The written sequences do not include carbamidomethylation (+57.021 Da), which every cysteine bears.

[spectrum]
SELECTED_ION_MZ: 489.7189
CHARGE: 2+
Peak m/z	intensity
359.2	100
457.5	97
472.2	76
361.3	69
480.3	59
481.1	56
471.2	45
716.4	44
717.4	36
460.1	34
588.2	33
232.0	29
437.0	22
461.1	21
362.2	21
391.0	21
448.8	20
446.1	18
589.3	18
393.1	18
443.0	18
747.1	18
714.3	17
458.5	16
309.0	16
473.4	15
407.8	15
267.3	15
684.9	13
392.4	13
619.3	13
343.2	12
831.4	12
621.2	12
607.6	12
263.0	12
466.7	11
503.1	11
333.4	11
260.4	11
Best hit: M(+15.99)DGAQVEGR 99%
Molecular formula: C37H63N13O16S | Theoretical neutral mass: 977.4236 Da | Precursor error: -0.4 ppm | Source protein: RRM domain-containing protein (KP509_11G096500, A0A8T2TXL3) | Residues: 247-255 | Species: Ceratopteris richardii | Residues the ladder does not order: G3-A4, G8-R9
Matched peaks:
232.0	y2
263.0	b2
343.2	y3-18
359.2	y7(2+)
361.3	y3
362.2	y3+i
391.0	b4
460.1	y4
480.3	parent-18(2+)
588.2	y5
716.4	y7
747.1	b7
831.4	y8

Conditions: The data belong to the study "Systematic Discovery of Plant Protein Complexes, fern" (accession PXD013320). Source organism: Ceratopteris richardii. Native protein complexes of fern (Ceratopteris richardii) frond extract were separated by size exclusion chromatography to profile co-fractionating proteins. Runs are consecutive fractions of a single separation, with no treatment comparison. Sample details: run type: fraction series; material: frond extract; extract: native extract, size exclusion chromatography. Enzymatic digestion was performed using trypsin. Mass spectrometer used: Orbitrap Fusion. The fragment scans are low resolution (about ±0.5 m/z).